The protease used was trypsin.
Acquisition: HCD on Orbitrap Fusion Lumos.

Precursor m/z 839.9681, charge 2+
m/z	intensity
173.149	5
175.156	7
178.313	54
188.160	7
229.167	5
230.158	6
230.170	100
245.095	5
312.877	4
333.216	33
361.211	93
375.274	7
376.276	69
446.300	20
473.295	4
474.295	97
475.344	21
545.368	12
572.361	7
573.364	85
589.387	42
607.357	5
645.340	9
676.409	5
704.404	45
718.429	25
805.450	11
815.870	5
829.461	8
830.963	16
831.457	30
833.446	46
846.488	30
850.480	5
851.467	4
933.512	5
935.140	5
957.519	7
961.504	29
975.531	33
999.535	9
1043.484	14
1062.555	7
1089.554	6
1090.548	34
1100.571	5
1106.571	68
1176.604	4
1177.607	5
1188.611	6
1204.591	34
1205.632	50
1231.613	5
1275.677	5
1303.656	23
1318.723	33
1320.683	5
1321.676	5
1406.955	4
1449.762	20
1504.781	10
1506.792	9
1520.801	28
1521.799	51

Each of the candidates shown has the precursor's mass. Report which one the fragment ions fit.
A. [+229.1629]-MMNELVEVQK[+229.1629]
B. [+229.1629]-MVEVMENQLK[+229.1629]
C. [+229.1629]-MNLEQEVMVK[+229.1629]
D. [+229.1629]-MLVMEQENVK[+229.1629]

It is D, [+229.1629]-MLVMEQENVK[+229.1629]. Matched ions (b and y): 4 for A, 4 for B, 6 for C and 18 for D.

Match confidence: high
Fragment annotation: y(1) 376.276 | y(2) 475.344 | y(3) 589.387 | y(4) 718.429 | y(5) 846.488 | y(6) 975.531 | y(7) 1106.571 | y(8) 1205.632 | y(9) 1318.723 | b(1) 361.211 | b(2) 474.295 | b(3) 573.364 | b(4) 704.404 | b(5) 833.446 | b(6) 961.504 | b(7) 1090.548 | b(8) 1204.591 | b(9) 1303.656 | y(3)-NH3 572.361 | y(5)-NH3 829.461 | y(6)-H2O 957.519 | y(7)-NH3 1089.554 | y(8)-NH3 1188.611 | a(1) 333.216 | a(2) 446.300 | a(3) 545.368 | a(4) 676.409 | a(5) 805.450 | a(6) 933.512 | a(7) 1062.555 | precursor-H2O²⁺ 830.963 | precursor-NH3²⁺ 831.457 | intact tag 230.170